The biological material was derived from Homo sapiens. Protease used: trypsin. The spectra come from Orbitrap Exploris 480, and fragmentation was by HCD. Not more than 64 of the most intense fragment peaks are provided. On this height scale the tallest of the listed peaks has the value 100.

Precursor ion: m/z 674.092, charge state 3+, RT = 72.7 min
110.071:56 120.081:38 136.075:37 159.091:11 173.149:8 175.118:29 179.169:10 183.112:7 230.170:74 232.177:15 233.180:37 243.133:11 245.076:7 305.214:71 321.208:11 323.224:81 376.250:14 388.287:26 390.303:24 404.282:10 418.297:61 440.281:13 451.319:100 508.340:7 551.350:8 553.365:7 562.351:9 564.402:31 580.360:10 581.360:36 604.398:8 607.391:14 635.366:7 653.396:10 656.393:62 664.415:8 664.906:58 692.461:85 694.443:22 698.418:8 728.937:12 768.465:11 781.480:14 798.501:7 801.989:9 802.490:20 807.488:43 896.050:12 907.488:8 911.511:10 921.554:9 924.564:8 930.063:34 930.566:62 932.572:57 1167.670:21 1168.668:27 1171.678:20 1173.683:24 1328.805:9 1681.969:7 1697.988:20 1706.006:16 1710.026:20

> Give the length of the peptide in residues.
Its length is 9 residues.

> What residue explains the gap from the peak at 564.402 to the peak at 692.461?
The residue mass of glutamine (Q) is 128.059, which matches the gap of 128.059.

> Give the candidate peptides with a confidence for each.
1. [TMTpro]-LYLSK[TMTpro]N[Deamidated]QLK[TMTpro]: secure

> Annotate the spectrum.
y1 = 451.319, y2 = 564.402, y3 = 692.461, y4 = 807.488, y8++ = 801.989, b1 = 418.297, b2 = 581.360, b3 = 694.443, b4 = 781.480, b5++ = 607.391, b6 = 1328.805, b6++ = 664.906, b7++ = 728.937, b6-NH3++ = 656.393, a1 = 390.303, a2 = 553.365, int. SK[TMTpro]N[Deamidated] = 635.366, immonium Y = 136.075, cleaved tag = 305.214

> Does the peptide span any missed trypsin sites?
Uncut after K5; total 1.